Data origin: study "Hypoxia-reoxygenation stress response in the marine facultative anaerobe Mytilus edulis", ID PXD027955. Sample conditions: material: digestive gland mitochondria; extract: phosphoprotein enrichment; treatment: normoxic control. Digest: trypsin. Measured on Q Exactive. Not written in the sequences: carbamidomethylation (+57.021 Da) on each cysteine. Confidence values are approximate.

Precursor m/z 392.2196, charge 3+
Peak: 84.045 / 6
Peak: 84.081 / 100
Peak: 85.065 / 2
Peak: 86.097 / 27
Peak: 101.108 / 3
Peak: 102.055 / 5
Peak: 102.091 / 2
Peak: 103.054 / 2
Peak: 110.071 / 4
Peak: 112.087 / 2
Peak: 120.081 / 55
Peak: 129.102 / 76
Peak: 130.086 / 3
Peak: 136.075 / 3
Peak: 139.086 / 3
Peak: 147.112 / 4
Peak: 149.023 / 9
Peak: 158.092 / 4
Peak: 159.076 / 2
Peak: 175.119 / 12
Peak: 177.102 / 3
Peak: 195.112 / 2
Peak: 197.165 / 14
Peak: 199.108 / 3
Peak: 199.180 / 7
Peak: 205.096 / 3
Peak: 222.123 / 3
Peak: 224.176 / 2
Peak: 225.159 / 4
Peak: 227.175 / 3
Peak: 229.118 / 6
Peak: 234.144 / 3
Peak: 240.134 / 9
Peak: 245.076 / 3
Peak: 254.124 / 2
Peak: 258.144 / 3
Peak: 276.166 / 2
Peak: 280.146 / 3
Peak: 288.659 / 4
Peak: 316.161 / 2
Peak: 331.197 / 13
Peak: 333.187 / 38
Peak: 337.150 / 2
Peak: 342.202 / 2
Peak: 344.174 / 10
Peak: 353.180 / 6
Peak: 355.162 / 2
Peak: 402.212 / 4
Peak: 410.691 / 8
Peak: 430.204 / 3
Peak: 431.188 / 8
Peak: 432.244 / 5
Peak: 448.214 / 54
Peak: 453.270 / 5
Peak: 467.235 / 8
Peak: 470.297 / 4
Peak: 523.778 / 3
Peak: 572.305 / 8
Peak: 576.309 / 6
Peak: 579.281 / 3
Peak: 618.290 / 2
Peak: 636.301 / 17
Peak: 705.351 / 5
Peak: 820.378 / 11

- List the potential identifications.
  KILDEKN(+0.98)GTR
Confidence in the match: 99%

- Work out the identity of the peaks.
  175.119 is y(1), 276.166 is y(2), 333.187 is y(3), 448.214 is y(4), 576.309 is y(5), 288.659 is y(5)²⁺, 705.351 is y(6), 353.180 is y(6)²⁺, 820.378 is y(7), 410.691 is y(7)²⁺, 467.235 is y(8)²⁺, 523.778 is y(9)²⁺, 470.297 is b(4), 158.092 is y(1)-NH3, 316.161 is y(3)-NH3, 430.204 is y(4)-H2O, 431.188 is y(4)-NH3, 280.146 is y(5)-NH3²⁺, 344.174 is y(6)-H2O²⁺, 224.176 is b(2)-H2O, 225.159 is b(2)-NH3, 453.270 is b(4)-NH3, 101.108 is a(1), 342.202 is int(ILD), 84.045 is immonium E-H2O, 84.081 is immonium K-NH3, 86.097 is immonium L/I, 102.055 is immonium E, 112.087 is immonium R-NH3

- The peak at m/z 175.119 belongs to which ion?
  The ion at m/z 175.119 is y(1), corresponding to the last residue (R), charge 1+.

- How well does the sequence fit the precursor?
  The computed m/z is 392.2191; the error is therefore +1.4 ppm.

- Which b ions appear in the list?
  b4.

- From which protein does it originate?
  Cytochrome b-c1 complex subunit 7 (C3S6, B6CMP8), residues 100 to 109.